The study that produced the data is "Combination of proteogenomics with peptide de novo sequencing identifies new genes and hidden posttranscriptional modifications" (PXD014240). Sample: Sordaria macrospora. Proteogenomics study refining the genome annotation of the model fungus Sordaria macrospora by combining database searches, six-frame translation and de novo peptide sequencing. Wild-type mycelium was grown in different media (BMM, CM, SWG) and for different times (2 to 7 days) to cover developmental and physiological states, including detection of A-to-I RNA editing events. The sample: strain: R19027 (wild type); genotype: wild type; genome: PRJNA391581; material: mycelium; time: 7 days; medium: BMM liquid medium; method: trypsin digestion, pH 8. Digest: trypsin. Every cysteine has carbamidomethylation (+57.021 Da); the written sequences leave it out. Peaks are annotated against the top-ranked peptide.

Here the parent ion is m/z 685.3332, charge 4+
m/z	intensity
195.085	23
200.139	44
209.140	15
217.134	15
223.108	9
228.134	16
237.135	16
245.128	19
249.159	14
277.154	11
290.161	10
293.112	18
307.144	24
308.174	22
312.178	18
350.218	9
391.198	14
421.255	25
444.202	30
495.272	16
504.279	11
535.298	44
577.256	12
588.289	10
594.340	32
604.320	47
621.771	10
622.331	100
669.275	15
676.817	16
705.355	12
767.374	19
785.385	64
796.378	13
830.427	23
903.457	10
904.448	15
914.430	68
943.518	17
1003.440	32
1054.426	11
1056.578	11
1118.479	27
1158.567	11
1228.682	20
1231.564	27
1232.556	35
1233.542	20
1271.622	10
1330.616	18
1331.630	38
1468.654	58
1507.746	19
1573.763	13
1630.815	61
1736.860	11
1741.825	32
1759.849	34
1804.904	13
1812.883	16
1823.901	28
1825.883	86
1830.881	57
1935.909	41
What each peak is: y2 +CK = 307.144, y3 +H = 444.202, y8 = 1003.440, y9 +D = 1118.479, y10 +I = 1231.564, y11 +V = 1330.616, b2 +HG = 195.085, b3 +L = 308.174, b4 +L = 421.255, b5 +N = 535.298, b6 +S = 622.331, b7 +Y = 785.385, b8 +E = 914.430, b10 +PF = 1158.567, b11 +I = 1271.622, b13 +HV = 1507.746, y5-NH3 = 669.275, y15-NH3^2 = 904.448, b3-H2O = 290.161, b6-H2O = 604.320, b7-H2O = 767.374, b16-H2O = 1804.904, b16-NH3^2 = 903.457, b17-H2O = 1935.909, int. LN-CO = 200.139, int. HV-CO = 209.140, int. PF-CO = 217.134, int. LN = 228.134, int. HV = 237.135, int. PF = 245.128, int. YE = 293.112, int. IHV = 350.218, int. PFIH = 495.272, int. PFIHV = 594.340
Potential peptides: {"HGLLNSYEPFIHVIDSMVNQHCK": "confident"}
Modifications: only the fixed ones; Formula: C121H184N34O35S2; Monoisotopic mass: 2737.3105 Da; Precursor mass error: -2.5 ppm; Explained intensity: 56%; Bonds covered: 15 of 22; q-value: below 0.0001; Observed mass: 2737.304 Da